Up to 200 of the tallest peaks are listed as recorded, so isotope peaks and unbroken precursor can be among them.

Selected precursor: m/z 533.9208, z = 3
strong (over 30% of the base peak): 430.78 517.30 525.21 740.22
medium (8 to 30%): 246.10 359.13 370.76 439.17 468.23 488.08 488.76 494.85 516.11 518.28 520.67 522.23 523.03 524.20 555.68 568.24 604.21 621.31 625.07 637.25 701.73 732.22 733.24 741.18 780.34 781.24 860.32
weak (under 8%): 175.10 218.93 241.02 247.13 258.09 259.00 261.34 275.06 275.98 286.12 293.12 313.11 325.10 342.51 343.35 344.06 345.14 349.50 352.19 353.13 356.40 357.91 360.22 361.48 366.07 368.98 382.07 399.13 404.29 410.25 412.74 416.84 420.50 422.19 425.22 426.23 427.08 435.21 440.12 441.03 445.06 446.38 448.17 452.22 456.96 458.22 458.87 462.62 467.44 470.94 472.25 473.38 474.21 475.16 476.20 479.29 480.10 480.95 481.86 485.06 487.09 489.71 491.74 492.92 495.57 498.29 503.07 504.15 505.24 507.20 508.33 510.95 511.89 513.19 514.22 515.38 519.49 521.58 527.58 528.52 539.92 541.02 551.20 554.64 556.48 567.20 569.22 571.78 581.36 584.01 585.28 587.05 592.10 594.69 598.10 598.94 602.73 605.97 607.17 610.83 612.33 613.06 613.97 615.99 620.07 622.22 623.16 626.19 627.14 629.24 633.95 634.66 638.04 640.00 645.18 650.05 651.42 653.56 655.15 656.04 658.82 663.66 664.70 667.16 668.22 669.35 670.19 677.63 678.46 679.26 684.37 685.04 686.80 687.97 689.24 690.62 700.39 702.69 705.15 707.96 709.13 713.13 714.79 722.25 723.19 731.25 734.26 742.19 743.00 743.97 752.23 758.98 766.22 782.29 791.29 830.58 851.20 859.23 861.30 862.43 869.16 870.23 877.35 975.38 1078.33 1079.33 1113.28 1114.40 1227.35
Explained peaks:
175.10 → y1 +R
246.10 → y2 +A
359.13 → y3 +L
522.23 → y4 +Y
740.22 → y6 +DC
370.76 → y6++
325.10 → b3 +KPV
568.24 → b5 +DQ
731.25 → b6 +Y
860.32 → b7 +E
430.78 → b7++
975.38 → b8 +D
488.08 → b8++
621.31 → b10++ +CY
360.22 → y3 13C
569.22 → b5 13C
741.18 → y6 13C
861.30 → b7 13C
Peptide: KPVDQYEDCYLAR [99%]
Modified residues: none
Formula: C70H106N18O23S

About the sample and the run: Proteins were subjected to digestion with trypsin. These are CID spectra. Fragment masses are of low resolution, good to about 0.5 m/z.